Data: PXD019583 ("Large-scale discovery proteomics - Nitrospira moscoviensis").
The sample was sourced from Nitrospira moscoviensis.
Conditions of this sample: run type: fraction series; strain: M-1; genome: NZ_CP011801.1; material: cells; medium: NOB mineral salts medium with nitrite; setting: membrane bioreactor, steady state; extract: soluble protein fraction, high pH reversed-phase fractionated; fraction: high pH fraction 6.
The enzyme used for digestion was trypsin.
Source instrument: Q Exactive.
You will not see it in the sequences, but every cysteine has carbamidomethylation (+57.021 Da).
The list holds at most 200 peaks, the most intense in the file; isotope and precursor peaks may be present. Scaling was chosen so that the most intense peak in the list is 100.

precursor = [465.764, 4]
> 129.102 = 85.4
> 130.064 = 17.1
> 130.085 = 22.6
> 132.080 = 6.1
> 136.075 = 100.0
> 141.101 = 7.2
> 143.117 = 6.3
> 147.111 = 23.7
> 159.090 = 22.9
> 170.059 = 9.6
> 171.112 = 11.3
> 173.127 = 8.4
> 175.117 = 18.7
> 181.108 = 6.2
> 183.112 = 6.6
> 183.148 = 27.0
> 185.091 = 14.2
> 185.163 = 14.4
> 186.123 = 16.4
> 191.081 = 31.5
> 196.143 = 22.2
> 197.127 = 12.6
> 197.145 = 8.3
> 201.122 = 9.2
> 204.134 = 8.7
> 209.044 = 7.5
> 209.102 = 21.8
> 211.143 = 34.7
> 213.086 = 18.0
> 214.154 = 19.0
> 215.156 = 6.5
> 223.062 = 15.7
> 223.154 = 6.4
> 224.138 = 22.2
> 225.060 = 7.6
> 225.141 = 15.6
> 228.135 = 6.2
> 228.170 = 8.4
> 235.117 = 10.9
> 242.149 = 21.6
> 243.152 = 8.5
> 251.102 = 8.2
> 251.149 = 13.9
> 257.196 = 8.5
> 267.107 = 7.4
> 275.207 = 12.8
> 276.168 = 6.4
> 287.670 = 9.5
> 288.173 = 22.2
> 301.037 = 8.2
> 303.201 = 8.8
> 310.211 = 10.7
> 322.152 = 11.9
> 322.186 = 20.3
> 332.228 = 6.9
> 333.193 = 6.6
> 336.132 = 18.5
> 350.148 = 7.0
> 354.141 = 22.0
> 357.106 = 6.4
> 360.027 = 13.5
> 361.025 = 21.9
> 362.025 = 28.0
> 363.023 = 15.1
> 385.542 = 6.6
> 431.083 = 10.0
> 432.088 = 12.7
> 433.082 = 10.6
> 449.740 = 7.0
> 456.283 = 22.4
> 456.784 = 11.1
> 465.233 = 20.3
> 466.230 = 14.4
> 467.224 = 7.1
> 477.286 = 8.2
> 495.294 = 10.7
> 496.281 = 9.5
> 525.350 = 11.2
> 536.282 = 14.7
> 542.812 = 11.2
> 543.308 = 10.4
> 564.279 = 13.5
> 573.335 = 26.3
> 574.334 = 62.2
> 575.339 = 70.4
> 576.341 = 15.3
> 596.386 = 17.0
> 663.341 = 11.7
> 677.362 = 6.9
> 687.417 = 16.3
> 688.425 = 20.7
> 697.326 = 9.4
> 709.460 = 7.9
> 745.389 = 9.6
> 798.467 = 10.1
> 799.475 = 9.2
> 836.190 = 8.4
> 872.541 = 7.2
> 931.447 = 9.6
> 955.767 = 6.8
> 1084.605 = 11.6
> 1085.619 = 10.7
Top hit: LSEHPIVPDYLAHIKK (0.99)
Calculated mass: 1859.0305 Da
Backbone bonds with an ion: 10 of 15
Observed mass: 1859.027 Da
Order not fixed by the main ion series: L1-S2, E3-P5, P8-D9, H13-I14
Matched peaks: 129.102 (y1-H2O) | 130.085 (y1-NH3) | 136.075 (imm Y) | 147.111 (y1) | 173.127 (a2) | 183.112 (b2-H2O) | 201.122 (b2) | 257.196 (y2-H2O) | 275.207 (y2) | 525.350 (y4) | 536.282 (a5) | 542.812 (y9^2+) | 564.279 (b5) | 596.386 (y5) | 677.362 (b6) | 709.460 (y6) | 872.541 (y7) | 1084.605 (y9)